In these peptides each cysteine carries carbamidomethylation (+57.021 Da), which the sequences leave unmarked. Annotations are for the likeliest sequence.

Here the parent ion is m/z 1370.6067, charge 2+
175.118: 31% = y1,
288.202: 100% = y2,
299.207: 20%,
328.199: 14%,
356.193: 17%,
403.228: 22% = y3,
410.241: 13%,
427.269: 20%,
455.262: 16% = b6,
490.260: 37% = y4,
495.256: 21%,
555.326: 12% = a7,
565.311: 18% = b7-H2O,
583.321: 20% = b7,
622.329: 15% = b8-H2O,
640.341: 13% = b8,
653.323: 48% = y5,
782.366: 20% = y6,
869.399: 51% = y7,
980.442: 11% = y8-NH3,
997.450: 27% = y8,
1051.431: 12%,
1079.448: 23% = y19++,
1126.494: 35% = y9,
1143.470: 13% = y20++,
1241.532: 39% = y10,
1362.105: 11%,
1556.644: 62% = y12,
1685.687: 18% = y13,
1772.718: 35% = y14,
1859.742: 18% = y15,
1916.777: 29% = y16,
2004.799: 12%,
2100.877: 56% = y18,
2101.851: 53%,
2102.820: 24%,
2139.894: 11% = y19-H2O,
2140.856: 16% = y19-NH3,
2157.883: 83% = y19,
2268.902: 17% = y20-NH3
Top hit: VGGLGAQGPSGSSEWEDEQSEYSDIR (prob. 0.99)
Calculated monoisotopic mass: 2739.1896 Da; Explained intensity: 81%; Backbone bonds with an ion: 18 of 25; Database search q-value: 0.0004; Protein: Stanniocalcin-2 (STC2, O76061); Location: 276-301; Species: Homo sapiens; Stretches of unproven order: V1-A6, P9-S10, W15-E16

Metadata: Sample origin: Homo sapiens. Conditions of this sample: strain: HEK293T; material: recombinant protein purified from conditioned medium; genotype: wild type; protein: FBN2 C-terminal fragment. Digestion: trypsin. Mass spectrometer: Q Exactive. Fragmentation method: HCD.